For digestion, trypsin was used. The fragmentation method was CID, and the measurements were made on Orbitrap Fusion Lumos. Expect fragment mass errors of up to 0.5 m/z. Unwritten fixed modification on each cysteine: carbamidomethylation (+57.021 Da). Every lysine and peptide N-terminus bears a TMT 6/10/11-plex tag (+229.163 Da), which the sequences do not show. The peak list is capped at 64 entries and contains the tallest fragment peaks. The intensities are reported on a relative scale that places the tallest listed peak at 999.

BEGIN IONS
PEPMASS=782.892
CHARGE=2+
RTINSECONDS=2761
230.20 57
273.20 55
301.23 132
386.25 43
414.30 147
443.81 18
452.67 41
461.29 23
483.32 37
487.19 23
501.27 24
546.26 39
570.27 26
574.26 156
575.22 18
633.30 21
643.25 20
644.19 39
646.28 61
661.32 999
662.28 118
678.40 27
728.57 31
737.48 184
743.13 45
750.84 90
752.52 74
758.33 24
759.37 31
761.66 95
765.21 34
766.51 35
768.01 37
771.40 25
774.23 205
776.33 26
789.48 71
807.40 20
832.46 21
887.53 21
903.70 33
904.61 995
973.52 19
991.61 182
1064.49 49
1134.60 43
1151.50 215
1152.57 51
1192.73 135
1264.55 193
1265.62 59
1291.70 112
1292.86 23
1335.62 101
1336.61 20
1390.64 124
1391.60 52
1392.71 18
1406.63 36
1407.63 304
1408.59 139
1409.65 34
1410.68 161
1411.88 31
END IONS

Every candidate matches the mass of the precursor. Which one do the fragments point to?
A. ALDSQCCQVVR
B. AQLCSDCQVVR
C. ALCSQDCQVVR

C, namely ALCSQDCQVVR. The matched b and y ions number 11 for A, 11 for B and 16 for C.

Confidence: near certain
Ions assigned:
501.27	y4
776.33	y6
904.61	y7
991.61	y8
1151.50	y9
1264.55	y10
301.23	b1
414.30	b2
574.26	b3
789.48	b5
1064.49	b7
1192.73	b8
1291.70	b9
1390.64	b10
483.32	y4-H2O
758.33	y6-H2O
759.37	y6-NH3
973.52	y8-H2O
771.40	b5-H2O
273.20	a1
386.25	a2
546.26	a3
661.32	y5 or b4
774.23	parent-H2O++
575.22	b3 13C
1152.57	y9 13C
1265.62	y10 13C
1292.86	b9 13C
1391.60	b10 13C